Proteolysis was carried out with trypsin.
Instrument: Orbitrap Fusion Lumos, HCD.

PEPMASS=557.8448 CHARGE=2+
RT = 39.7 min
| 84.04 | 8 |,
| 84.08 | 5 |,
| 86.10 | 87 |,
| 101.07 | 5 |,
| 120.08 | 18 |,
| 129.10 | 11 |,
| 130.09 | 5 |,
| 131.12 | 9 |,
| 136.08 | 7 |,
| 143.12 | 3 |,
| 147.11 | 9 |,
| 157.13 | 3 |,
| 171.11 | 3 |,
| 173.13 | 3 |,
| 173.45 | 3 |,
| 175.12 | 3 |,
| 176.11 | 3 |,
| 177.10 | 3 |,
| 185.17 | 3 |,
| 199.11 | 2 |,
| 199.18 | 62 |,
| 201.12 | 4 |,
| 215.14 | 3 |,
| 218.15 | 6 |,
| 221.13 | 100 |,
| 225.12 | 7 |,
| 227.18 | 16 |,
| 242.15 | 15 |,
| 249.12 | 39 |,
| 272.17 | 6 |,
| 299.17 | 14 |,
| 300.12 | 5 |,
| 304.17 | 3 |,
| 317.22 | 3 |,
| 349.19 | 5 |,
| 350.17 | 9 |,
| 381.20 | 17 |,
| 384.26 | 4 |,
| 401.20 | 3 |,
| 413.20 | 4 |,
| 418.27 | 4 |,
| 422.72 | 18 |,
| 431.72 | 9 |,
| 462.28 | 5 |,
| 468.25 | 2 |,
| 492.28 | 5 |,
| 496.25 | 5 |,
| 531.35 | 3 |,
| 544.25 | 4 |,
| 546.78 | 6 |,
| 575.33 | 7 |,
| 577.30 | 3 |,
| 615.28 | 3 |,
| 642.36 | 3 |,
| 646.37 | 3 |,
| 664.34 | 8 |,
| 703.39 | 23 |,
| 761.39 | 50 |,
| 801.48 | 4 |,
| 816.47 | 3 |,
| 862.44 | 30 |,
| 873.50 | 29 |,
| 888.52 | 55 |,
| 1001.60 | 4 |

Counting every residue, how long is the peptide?
It has 11 residues.

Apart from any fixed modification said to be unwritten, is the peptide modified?
Modifications to report: none.

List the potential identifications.
IISGNVLTGIK (near certain)

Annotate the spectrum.
imm(K-17) = 84.08, imm(L/I) = 86.10, y1-18 = 129.10, y1-17 = 130.09, y1 = 147.11, a2 = 199.18, b2 = 227.18, y3 = 317.22, y4 = 418.27, b5-17 = 468.25, y5 = 531.35, y8 = 801.48, y9 = 888.52, y10 = 1001.60
Probable second peptide in the scan: IQGIGAGFVPR, 2+, precursor 557.82. Ions: y1 = 175.12, b2 = 242.15, y2 = 272.17, b3 = 299.17, y5 = 575.33, y6 = 646.37, y7 = 703.39, y8 = 816.47, y9 = 873.50